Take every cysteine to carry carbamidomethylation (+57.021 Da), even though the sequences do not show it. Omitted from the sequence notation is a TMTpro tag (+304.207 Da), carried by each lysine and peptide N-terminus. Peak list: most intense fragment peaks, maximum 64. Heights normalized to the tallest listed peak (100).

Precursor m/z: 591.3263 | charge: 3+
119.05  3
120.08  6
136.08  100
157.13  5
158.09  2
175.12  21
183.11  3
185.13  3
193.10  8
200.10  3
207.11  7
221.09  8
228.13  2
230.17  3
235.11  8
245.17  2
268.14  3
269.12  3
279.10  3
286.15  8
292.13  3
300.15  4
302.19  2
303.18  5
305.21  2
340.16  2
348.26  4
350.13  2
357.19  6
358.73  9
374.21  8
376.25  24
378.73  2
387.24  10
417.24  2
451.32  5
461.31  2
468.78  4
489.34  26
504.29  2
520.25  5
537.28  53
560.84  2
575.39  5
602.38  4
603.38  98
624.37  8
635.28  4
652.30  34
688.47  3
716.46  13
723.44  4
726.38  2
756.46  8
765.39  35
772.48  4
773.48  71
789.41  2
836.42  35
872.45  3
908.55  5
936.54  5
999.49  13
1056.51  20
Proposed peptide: ALNLGYALDYAQR, high, 99%
Chemical formula: C74[13C]7H127N19[15N]2O23; Backbone bonds with an ion: 12 of 12; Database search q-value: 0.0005; Source protein: Collagen alpha-3(VI) chain (COL6A3, P12111); Position in protein: 913-925; Species: Homo sapiens
Interpreted peaks:
- 136.08: Imm-Y
- 157.13: int AL-CO
- 158.09: y1-NH3
- 175.12: y1
- 185.13: int AL
- 193.10: int GY-CO
- 200.10: int AQ
- 207.11: int YA-CO
- 221.09: int GY
- 228.13: int LN
- 235.11: int YA
- 279.10: int DY
- 286.15: y2-NH3
- 292.13: int GYA
- 300.15: int ALD
- 303.18: y2
- 305.21: intact tag
- 348.26: a1
- 350.13: int DYA
- 357.19: y3-NH3
- 374.21: y3
- 376.25: b1
- 489.34: b2
- 520.25: y4-NH3
- 537.28: y4
- 575.39: a3
- 603.38: b3
- 635.28: y5-NH3
- 652.30: y5
- 688.47: a4
- 716.46: b4
- 756.46: b5-NH3
- 765.39: y6
- 773.48: b5
- 836.42: y7
- 908.55: a6
- 936.54: b6
- 999.49: y8
- 1056.51: y9

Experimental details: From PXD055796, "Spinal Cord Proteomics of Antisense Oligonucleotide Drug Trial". The sample was taken from Homo sapiens. The sample: run type: fraction series; material: spinal cord tissue; extract: high-pH reversed-phase peptide fraction; fraction: 06. Proteolysis was carried out with trypsin. Measured on Orbitrap Astral (HCD).